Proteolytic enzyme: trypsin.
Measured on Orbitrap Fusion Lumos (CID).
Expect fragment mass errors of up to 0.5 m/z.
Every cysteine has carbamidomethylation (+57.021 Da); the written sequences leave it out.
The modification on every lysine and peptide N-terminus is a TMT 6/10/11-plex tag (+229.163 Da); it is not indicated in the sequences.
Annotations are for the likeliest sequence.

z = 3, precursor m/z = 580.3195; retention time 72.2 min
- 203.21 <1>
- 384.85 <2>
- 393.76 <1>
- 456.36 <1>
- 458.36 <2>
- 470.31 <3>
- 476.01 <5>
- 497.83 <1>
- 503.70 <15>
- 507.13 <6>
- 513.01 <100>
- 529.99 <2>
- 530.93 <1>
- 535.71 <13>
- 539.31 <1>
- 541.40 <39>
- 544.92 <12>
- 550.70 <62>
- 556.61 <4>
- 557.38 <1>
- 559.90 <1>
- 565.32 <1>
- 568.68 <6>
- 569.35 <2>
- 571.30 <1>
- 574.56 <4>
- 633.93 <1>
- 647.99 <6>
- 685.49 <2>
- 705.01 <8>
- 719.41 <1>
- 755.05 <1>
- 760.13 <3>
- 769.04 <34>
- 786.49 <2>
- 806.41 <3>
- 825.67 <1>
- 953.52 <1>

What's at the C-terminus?
A, that is, alanine.

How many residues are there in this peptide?
It has 13 residues.

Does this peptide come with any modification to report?
Modifications to report: none.

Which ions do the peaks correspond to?
513.01 b11^3; 544.92 b12-H2O^3; 550.70 b12^3; 574.56 parent-H2O^3; 647.99 b9^2; 705.01 b10^2; 719.41 y6; 760.13 b11-H2O^2; 769.04 b11^2; 806.41 y7

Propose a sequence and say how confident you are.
{"LITQTFSHHNQLA": 0.99}

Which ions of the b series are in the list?
b9, b10, b11 and b12.